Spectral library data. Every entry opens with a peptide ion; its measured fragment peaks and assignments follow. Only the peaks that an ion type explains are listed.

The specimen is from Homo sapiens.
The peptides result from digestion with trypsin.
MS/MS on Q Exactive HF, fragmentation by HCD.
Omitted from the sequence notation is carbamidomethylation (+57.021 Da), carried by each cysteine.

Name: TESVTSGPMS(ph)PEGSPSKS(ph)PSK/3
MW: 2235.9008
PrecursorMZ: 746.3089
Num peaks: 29
129.103 8 y1-H2O
147.113 11 y1
159.113 10 SV-CO internal
185.092 13 SP internal
187.108 11 SV internal
203.103 96 a2
231.098 100 b2
300.119 52 b3-H2O
318.130 40 b3
331.198 33 y3
399.188 28 b4-H2O
400.219 25 y4-H3PO4
498.197 12 y4
590.766 8 y11^2
712.399 8 y7-H3PO4
739.324 23 y14-H3PO4^2
767.835 29 y15-H3PO4^2
788.312 10 y14^2
788.814 15 y14^2+i
810.376 15 y7
811.348 28 y16-H3PO4^2
816.824 19 y15^2
860.339 16 y16^2
861.874 42 y17-H3PO4^2
910.864 26 y17^2
954.925 34 y19-H3PO4^2
955.427 53 y19-H3PO4^2+i
1003.913 21 y19^2
1180.524 13 y11
Assignment confidence: high, 95%

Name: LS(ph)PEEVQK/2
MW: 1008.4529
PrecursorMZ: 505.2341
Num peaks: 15
129.103 34 y1-H2O
130.087 15 y1-NH3
147.113 31 y1
183.113 54 b2-H3PO4
258.145 12 y2-NH3
275.172 17 y2
281.090 33 b2
365.193 22 y6^2
374.240 11 y3
399.704 9 y7-H3PO4^2
456.246 100 parent-H3PO4^2
503.283 12 y4
632.324 17 y5
729.379 76 y6
798.400 12 y7-H3PO4
Assignment confidence: very high, 99%